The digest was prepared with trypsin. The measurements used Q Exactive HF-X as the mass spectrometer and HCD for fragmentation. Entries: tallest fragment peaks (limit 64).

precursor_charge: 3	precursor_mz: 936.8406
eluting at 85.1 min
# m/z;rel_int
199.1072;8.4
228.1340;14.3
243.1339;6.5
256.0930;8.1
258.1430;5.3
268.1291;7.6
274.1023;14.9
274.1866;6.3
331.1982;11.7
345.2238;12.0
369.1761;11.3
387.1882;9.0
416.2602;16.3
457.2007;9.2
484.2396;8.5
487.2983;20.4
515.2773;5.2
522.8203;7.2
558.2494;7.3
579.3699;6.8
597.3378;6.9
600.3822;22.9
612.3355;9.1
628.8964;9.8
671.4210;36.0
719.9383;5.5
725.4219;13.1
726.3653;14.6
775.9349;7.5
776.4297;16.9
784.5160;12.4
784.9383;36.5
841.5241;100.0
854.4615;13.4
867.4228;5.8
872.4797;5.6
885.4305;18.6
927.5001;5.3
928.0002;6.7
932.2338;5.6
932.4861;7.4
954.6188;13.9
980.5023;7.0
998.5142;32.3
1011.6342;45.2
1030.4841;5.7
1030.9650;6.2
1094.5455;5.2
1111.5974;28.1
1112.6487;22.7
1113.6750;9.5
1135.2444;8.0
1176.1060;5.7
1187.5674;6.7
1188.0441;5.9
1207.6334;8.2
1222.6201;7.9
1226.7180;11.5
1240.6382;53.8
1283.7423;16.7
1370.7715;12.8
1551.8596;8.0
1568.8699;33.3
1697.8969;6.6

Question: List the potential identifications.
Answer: {"DGTLKPGDTIIEPTSGNTGIGLALAAAVR": "99%"}

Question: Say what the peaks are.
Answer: 274.1866 (y2); 345.2238 (y3); 416.2602 (y4); 487.2983 (y5); 600.3822 (y6); 671.4210 (y7); 841.5241 (y9); 1011.6342 (y11); 1226.7180 (y13); 1283.7423 (y14); 1370.7715 (y15); 1568.8699 (y17); 784.9383 (y17++); 274.1023 (b3); 387.1882 (b4); 515.2773 (b5); 258.1430 (b5++); 612.3355 (b6); 885.4305 (b9); 998.5142 (b10); 1111.5974 (b11); 1240.6382 (b12); 1551.8596 (y17-NH3); 775.9349 (y17-H2O++); 776.4297 (y17-NH3++); 256.0930 (b3-H2O); 369.1761 (b4-H2O); 867.4228 (b9-H2O); 980.5023 (b10-H2O); 1222.6201 (b12-H2O); 199.1072 (internal PT); 228.1340 (internal GIG); 243.1339 (internal IE); 457.2007 (internal PTSGN); 484.2396 (internal PGDTI); 558.2494 (internal PTSGNT)

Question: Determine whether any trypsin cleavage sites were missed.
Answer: No site was missed.